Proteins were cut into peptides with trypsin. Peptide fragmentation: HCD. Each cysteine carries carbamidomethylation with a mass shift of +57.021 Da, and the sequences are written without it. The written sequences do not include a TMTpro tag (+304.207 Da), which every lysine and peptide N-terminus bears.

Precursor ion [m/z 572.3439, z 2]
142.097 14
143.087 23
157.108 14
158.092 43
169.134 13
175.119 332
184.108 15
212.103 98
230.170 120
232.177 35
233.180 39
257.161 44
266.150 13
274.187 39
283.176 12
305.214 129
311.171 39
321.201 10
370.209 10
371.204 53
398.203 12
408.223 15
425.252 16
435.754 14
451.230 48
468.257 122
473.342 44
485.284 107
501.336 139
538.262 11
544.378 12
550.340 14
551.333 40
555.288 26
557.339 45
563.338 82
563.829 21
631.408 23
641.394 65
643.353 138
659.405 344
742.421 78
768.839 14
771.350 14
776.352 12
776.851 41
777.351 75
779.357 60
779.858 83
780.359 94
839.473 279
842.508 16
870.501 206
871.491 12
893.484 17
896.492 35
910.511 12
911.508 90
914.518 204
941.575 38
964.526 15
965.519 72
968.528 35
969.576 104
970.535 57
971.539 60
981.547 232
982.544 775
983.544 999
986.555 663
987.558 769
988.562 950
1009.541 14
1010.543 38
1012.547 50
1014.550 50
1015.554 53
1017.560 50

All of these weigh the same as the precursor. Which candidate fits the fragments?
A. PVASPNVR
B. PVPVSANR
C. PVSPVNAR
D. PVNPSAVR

A = PVASPNVR. Per candidate, the matched b and y ions number 9 for A, 5 for B, 5 for C and 7 for D.

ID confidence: confident, 98%
Ions assigned: 157.108 [y1-18] | 158.092 [y1-17] | 175.119 [y1] | 257.161 [y2-17] | 274.187 [y2] | 305.214 [intact tag] | 311.171 [PNV internal] | 371.204 [y3-17] | 398.203 [SPNV internal] | 468.257 [y4-17] | 473.342 [a2] | 485.284 [y4] | 501.336 [b2] | 544.378 [a3] | 555.288 [y5-17] | 563.338 [p-18(2+)] | 563.829 [p-17(2+)] | 631.408 [a4] | 641.394 [b4-18] | 643.353 [y6] | 659.405 [b4] | 742.421 [y7] | 842.508 [a6] | 870.501 [b6] | 941.575 [a7] | 969.576 [b7]